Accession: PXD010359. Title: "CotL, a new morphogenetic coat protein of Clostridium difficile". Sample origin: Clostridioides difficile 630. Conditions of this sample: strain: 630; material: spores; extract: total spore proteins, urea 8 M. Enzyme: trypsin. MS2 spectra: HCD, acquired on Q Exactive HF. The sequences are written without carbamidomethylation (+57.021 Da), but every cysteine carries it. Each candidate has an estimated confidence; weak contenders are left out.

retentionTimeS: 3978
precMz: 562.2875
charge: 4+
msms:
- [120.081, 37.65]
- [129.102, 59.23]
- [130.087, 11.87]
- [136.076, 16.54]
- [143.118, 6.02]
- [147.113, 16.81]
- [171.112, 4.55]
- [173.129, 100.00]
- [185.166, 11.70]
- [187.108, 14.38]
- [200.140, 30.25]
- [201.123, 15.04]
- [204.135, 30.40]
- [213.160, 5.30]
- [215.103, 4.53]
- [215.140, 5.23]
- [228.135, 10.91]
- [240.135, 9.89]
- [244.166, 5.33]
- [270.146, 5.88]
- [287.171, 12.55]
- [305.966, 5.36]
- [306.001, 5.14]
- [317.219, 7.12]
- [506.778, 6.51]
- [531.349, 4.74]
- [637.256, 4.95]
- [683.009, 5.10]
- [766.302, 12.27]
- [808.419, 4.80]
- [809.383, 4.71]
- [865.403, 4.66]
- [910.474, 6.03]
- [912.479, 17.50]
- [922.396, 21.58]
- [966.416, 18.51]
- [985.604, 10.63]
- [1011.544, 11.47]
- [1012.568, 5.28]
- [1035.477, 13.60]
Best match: SLDSRYDEVGLVDEHTILGK - probable
Modifications: none
Precursor mass error: -0.8 ppm
Source protein: Signal peptidase I (sip2, Q188Z9)
Protein's organism: Clostridioides difficile
Observed mass: 2245.121 Da
Assigned peaks:
m/z 129.102: y1-H2O
m/z 130.087: y1-NH3
m/z 136.076: immonium Y
m/z 143.118: internal GL-CO
m/z 147.113: y1
m/z 171.112: internal GL
m/z 173.129: a2
m/z 185.166: internal LV-CO
m/z 187.108: y2-NH3
m/z 201.123: b2
m/z 204.135: y2
m/z 213.160: internal LV
m/z 215.103: internal VD
m/z 215.140: internal TI
m/z 317.219: y3
m/z 531.349: y5
m/z 912.479: y8
m/z 966.416: b8
m/z 1011.544: y9